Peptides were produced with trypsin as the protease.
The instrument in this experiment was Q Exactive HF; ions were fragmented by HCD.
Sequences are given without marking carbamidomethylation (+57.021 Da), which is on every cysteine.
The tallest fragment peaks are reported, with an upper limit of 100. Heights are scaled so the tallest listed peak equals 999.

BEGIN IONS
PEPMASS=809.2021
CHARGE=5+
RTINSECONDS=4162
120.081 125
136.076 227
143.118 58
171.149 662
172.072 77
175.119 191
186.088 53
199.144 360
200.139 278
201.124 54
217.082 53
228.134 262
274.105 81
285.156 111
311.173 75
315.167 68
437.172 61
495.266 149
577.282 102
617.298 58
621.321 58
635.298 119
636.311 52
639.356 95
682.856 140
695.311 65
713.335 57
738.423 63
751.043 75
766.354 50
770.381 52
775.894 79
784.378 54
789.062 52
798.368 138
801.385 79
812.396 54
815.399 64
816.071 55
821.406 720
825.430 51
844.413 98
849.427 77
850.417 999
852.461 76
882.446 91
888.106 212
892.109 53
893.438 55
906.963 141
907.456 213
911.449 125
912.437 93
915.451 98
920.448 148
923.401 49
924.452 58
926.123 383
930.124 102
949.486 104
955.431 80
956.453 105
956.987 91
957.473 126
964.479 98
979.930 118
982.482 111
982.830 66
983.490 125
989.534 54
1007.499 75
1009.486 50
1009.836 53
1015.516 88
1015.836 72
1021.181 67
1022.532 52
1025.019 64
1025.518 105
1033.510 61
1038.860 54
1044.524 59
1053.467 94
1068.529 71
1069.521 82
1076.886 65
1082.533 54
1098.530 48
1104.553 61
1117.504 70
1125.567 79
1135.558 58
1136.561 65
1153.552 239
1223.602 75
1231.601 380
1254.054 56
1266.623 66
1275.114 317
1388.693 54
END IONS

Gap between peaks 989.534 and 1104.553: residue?
That is a gap of 115.019, so it matches aspartate (D) (residue mass 115.027).

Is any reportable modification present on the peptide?
No modification to report.

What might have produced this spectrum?
VVSEGYYLANGINISPDNSHVYVADLFDHNVHVLDR, secure, 99%

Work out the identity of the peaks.
850.417 y22³⁺
821.406 y21³⁺
171.149 a2
926.123 y24³⁺
1231.601 y21²⁺
199.144 b2
1275.114 y22²⁺
200.139 int IN-CO
228.134 int IN
1153.552 b11
136.076 imm. Y
888.106 y23³⁺
175.119 y1
495.266 y8²⁺
906.963 y15²⁺
682.856 y11²⁺
798.368 b7
120.081 imm. F
983.490 b9 iso1
911.449 b8
635.298 b6
285.156 int NGI
982.482 b9
1025.518 y17²⁺ iso1
964.479 b9-H2O
639.356 y5
274.105 int SEG
775.894 y13²⁺
1125.567 y19²⁺
172.072 int NG
852.461 y7
311.173 y5-H2O²⁺
1068.529 y18²⁺
315.167 int NIS
1266.623 b12
982.830 y26³⁺
1136.561 y30³⁺
1025.019 y17²⁺
738.423 y6
1104.553 y9
1044.524 y28³⁺
1135.558 b11-H2O
617.298 b6-H2O
893.438 b8-H2O
989.534 y8
201.124 int IS
1388.693 y24²⁺
186.088 int AN
217.082 int SE
789.062 y20³⁺
825.430 y14²⁺

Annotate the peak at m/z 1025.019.
The peak at m/z 1025.019 is y17²⁺: the last 17 residues (HVYVADLFDHNVHVLDR), charge 2+.